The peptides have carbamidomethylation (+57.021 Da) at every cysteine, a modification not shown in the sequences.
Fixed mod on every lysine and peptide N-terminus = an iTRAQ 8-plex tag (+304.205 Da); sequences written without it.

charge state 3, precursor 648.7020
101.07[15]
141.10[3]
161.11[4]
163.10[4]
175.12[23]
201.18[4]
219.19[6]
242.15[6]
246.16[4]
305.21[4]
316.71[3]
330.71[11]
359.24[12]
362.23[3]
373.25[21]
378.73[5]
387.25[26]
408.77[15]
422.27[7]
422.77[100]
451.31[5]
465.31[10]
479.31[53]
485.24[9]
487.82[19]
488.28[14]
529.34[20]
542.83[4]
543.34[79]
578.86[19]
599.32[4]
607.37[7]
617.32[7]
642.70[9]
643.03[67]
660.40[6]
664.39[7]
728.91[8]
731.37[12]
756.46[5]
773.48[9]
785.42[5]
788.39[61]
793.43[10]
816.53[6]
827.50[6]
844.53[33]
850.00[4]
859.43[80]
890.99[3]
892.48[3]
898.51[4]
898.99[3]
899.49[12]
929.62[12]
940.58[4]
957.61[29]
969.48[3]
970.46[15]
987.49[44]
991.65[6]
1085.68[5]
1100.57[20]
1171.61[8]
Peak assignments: {"y1": 175.12, "y2": 246.16, "y3": 359.24, "y4": 488.28, "y5": 617.32, "y6": 731.37, "y7": 788.39, "y8": 859.43, "y9": 987.49, "y10": 1100.57, "y11": 1171.61, "b3": 660.40, "b3++": 330.71, "b4": 773.48, "b4++": 387.25, "b5": 844.53, "b5++": 422.77, "b6": 957.61, "b6++": 479.31, "b7": 1085.68, "b7++": 543.34, "b8++": 578.86, "b9++": 607.37, "b10++": 664.39, "b11++": 728.91, "b12++": 793.43, "y5-H2O": 599.32, "y9-H2O": 969.48, "y9-NH3": 970.46, "y9-H2O++": 485.24, "b4-NH3": 756.46, "b4-NH3++": 378.73, "b5-NH3": 827.50, "b6-NH3": 940.58, "a5": 816.53, "a6": 929.62, "precursor-H2O+++": 642.70, "precursor-NH3+++": 643.03, "int. QL": 242.15, "imm Q": 101.07, "whole tag": 305.21}
ID: RAQLALQAGNEELAR, 99%
Modifications: only the fixed ones | Calculated monoisotopic mass: 1943.0855 Da | Backbone bonds with an ion: 12 of 14 | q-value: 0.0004 | Protein match: PspA/IM30 family protein (PTTT1_LOCUS54955, A0A8J9U0R0) | Position in protein: 37-51 | Protein's organism: Phaeodactylum tricornutum | Neutral mass: 1943.084 Da | Stretches of unproven order: R1-Q3

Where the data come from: The specimen is from Phaeodactylum tricornutum. Experimental condition: material: cells. Cleaved with trypsin. Mass spectrometer used: LTQ Orbitrap Velos.